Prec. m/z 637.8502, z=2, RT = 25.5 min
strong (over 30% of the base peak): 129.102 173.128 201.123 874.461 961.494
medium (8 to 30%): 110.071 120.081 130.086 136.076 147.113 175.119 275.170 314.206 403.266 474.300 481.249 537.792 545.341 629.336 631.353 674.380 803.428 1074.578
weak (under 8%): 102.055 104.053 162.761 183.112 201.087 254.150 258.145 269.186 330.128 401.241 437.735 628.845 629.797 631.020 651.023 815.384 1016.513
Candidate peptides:
#1 SLLSAEEAAKQK 99%
PTMs: none; Molecular formula: C54H95N15O20; Monoisotopic mass: 1273.6878 Da; Precursor mass error: -1.5 ppm; Bond coverage: 10 of 11; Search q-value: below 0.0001; Protein's organism: Homo sapiens; Measured neutral mass: 1273.686 Da
Fragment annotation:
y1: 147.113
y2: 275.170
y3: 403.266
y4: 474.300
y5: 545.341
y6: 674.380
y7: 803.428
y8: 874.461
y8++: 437.735
y9: 961.494
y9++: 481.249
y10: 1074.578
y10++: 537.792
b2: 201.123
b3: 314.206
b4: 401.241
y1-H2O: 129.102
y1-NH3: 130.086
y2-NH3: 258.145
b2-H2O: 183.112
a2: 173.128
prec-H2O++: 628.845
prec-NH3++: 629.336
internal AE: 201.087
internal AEE: 330.128
imm. E: 102.055

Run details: Sampled organism(s): Homo sapiens. The sample: treatment: untreated. The sample was digested using trypsin. Fragmentation by HCD; spectra measured on Orbitrap Exploris 240.